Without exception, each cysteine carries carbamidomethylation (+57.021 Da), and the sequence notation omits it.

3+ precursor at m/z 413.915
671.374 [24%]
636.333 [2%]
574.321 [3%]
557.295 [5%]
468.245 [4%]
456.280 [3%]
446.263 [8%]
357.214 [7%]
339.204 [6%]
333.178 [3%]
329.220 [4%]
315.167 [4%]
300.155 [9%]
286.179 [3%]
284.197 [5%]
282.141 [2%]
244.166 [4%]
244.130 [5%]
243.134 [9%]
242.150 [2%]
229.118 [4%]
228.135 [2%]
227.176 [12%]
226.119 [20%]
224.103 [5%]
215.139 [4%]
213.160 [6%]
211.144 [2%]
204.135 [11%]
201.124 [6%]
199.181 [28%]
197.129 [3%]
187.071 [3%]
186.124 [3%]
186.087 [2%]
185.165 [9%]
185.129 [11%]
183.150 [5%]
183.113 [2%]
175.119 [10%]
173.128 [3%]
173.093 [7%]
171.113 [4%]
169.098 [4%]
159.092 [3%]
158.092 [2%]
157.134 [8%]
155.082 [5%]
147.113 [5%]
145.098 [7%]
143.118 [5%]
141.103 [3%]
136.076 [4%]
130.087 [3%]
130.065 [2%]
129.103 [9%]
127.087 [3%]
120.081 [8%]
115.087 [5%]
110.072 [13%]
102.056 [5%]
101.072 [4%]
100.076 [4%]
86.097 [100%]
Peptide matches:
1. ATALVLPQLEGK - secure, 99%
Modifications: none | Chemical formula: C56H98N14O17 | Calculated monoisotopic mass: 1238.7234 Da | Bonds covered: 10 of 11 | Taxon: Streptomyces rimosus | Precursor neutral mass: 1238.723 Da | Residues the ladder does not order: A1-T2
Assigned peaks: {"Imm-L/I": 86.097, "Imm-Q": 101.072, "Imm-E": 102.056, "y1-H2O": 129.103, "y1-NH3": 130.087, "a2": 145.098, "y1": 147.113, "b2-H2O": 155.082, "internal-AL-CO": 157.134, "b2": 173.093, "internal-LP-CO": 183.150, "internal-AL": 185.129, "internal-LV-CO": 185.165, "y2-H2O": 186.124, "internal-EG": 187.071, "y2": 204.135, "internal-LP": 211.144, "internal-LV": 213.160, "internal-LE-CO": 215.139, "b3-H2O": 226.119, "internal-QL": 242.150, "internal-LE": 243.134, "b3": 244.130, "internal-ALV": 284.197, "internal-TAL": 286.179, "internal-LEG": 300.155, "y3-H2O": 315.167, "a4": 329.220, "y3": 333.178, "b4-H2O": 339.204, "b4": 357.214, "y4": 446.263, "b5": 456.280, "internal-PQLE": 468.245, "y5-NH3": 557.295, "y5": 574.321, "y6": 671.374}

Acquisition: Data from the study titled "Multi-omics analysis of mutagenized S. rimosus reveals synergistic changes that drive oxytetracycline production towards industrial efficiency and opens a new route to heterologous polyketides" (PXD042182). The specimen is from Streptomyces rimosus subsp. rimosus. Sample details: material: cells. Protease for the digest: trypsin. Acquisition was done on Q Exactive HF. Note that fragments of known charge are reported as if singly charged.